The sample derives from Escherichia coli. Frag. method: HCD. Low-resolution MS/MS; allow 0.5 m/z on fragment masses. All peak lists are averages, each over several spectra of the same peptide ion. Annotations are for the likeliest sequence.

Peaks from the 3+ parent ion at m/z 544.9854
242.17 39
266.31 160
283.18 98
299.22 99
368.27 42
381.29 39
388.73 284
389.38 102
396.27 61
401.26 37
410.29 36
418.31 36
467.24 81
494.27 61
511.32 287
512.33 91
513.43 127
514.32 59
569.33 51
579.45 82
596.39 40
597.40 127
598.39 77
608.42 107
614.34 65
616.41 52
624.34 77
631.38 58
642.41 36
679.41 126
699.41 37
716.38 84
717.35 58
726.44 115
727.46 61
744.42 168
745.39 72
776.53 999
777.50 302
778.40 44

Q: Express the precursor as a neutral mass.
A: 1631.934 Da, obtained as 3 × (m/z − 1.00728).

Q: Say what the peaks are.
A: 242.17 [b2+], 266.31 [y2+], 299.22 [b3+], 381.29 [y3+], 388.73 [y7++], 513.43 [b11++], 579.45 [b7-H2O+], 597.40 [b7+], 608.42 [y5+], 679.41 [y6+], 726.44 [b8-H2O+], 744.42 [b8+], 745.39 [b8+ M+1], 776.53 [y7+], 777.50 [y7+ M+1]

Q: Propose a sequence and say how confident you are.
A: IQGIGAGFIPANLDL[Label:13C(6)]K
Assignment confidence: confident

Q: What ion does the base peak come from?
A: It is y7+ at m/z 776.53: the last 7 residues (PANLDLK), charge 1+.

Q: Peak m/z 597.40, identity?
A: Identity of m/z 597.40: b7+ - the first 7 residues (IQGIGAG), charge 1+.

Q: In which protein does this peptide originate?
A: Cysteine synthase A (cysK, P0ABK5), residues 227 to 242.